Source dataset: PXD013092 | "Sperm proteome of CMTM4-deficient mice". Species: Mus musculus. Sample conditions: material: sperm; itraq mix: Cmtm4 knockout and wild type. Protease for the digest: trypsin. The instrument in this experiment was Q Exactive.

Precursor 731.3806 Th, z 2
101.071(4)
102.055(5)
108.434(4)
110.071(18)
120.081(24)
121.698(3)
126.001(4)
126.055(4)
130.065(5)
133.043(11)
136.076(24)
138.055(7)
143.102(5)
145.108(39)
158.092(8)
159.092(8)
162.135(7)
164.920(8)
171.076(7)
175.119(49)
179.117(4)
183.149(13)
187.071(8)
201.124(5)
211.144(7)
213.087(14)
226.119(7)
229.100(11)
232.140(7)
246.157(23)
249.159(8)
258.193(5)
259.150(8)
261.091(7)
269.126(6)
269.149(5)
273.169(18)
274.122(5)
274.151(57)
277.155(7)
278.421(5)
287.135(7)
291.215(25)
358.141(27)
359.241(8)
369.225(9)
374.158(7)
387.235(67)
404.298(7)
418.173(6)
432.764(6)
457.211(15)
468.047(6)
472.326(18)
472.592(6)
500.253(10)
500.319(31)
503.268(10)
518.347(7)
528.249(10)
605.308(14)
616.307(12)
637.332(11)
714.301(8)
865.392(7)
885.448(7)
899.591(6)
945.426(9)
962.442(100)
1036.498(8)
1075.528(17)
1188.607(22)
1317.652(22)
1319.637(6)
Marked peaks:
y1 +R: 175.119
y5: 605.308
y7 +ME: 865.392
y8 +P: 962.442
y9 +L: 1075.528
y10 +L: 1188.607
b1 +[+144.1021]-E: 274.151
b2 +L: 387.235
b3 +L: 500.319
y1-NH3: 158.092
y2-NH3: 287.135
y3-NH3: 418.173
y8-NH3: 945.426
b2-H2O: 369.225
a1: 246.157
a2: 359.241
a3: 472.326
internal LP-CO: 183.149
internal LP: 211.144
internal PM: 229.100
internal ME: 261.091
internal PME: 358.141
internal PMEV: 457.211
internal PMEVA: 528.249
immonium E: 102.055
cleaved tag: 145.108
Proposed peptide: [+144.1021]-ELLPMEVAMER
Posterior probability: 0.99
Calculated mass: 1460.7489 Da | Precursor error: -1.5 ppm | Share of listed intensity explained: 58% | Cleavages seen: 6 of 10 | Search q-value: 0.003 | Neutral mass: 1460.747 Da